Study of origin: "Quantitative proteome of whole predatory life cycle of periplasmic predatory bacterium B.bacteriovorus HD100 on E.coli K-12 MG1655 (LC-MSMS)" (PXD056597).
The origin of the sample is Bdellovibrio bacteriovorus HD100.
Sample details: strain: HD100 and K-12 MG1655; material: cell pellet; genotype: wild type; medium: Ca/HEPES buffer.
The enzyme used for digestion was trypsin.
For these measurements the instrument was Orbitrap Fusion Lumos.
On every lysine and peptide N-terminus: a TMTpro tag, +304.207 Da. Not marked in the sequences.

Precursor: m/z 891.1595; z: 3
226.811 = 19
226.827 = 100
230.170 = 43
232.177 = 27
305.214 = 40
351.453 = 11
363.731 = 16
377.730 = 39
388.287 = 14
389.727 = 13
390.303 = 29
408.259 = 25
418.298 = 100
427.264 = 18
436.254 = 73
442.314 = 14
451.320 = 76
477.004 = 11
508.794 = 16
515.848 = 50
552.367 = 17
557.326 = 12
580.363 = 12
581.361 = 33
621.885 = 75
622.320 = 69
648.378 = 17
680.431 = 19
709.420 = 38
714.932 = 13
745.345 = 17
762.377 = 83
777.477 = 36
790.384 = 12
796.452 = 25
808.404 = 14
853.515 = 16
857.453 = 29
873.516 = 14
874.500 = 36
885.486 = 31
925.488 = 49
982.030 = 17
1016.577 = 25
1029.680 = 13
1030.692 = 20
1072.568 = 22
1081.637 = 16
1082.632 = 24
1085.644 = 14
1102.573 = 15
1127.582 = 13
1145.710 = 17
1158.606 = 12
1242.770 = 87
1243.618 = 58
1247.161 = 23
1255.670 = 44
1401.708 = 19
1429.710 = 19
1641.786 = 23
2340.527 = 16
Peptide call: IYQSEFGNWPDFKK (very strong)
Chemical formula: C108[13C]21H190N22[15N]6O32
Monoisotopic mass: 2670.4628 Da
Mass error: -2.3 ppm
Explained intensity: 47%
Backbone bonds with an ion: 12 of 13
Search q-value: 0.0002
Measured neutral mass: 2670.457 Da
Stretches of unproven order: G7-N8
Fragment matches: {"305.21": "cleaved tag", "390.30": "a1", "418.30": "b1", "442.31": "y2++", "451.32": "y1", "515.85": "y3++", "581.36": "b2", "621.89": "y5++", "709.42": "b3", "714.93": "y6++", "796.45": "b4", "885.49": "precursor-NH3+++", "925.49": "b5", "982.03": "y11++", "1030.69": "y3", "1072.57": "b6", "1102.57": "b13-NH3++", "1127.58": "y13++", "1145.71": "y4", "1242.77": "y5", "1243.62": "b8", "1401.71": "a9", "1429.71": "b9", "1641.79": "b11"}